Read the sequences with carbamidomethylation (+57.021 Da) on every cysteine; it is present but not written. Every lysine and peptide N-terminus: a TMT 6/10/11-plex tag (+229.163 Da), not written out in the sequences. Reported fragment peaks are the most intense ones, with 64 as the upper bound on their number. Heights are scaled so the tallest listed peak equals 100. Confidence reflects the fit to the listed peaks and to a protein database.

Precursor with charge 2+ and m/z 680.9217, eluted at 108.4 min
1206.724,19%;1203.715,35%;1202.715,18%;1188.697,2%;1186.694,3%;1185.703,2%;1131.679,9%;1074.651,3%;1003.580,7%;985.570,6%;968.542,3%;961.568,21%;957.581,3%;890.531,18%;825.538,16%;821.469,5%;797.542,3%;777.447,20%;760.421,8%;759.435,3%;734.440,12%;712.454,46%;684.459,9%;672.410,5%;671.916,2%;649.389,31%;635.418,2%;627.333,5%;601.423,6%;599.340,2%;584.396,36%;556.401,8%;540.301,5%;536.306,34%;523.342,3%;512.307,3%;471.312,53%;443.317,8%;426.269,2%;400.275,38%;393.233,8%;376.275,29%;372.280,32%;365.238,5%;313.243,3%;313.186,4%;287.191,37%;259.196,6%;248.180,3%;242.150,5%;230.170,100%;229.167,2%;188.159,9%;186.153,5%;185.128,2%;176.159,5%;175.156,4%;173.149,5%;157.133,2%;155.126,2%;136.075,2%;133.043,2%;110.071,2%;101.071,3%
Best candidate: GIALQLCK
Estimated confidence: high
Close rivals: none
Formula: C55[13C]8H111N13[15N]2O15S
Monoisotopic mass: 1359.8314 Da
Precursor error: -1.9 ppm
Explained intensity: 75%
Cleavages seen: 7 of 7
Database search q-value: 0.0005
Taxon: Mus musculus
Residues whose order the peaks leave open: none
Ion assignments:
101.07	immonium Q
133.04	immonium C(cam)
157.13	internal IA-CO
185.13	internal IA
230.17	cleaved tag
242.15	internal LQ
259.20	a1
287.19	b1
313.19	internal ALQ
372.28	a2
376.28	y1
400.28	b2
426.27	internal IALQ
443.32	a3
471.31	b3
536.31	y2
556.40	a4
584.40	b4
649.39	y3
671.92	precursor-H2O++
672.41	precursor-NH3++
684.46	a5
712.45	b5
759.44	y4-H2O
760.42	y4-NH3
777.45	y4
797.54	a6
825.54	b6
890.53	y5
961.57	y6
968.54	b7-NH3
985.57	b7
1074.65	y7

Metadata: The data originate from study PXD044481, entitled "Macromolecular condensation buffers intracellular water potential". Biological source: Mus musculus. The sample: material: primary lung fibroblasts; tmt channels: control, hypoosmotic, hyperosmotic, low temperature, high temperature (duplicates) mixed in one run. The peptides result from digestion with trypsin. Measured on Q Exactive (HCD).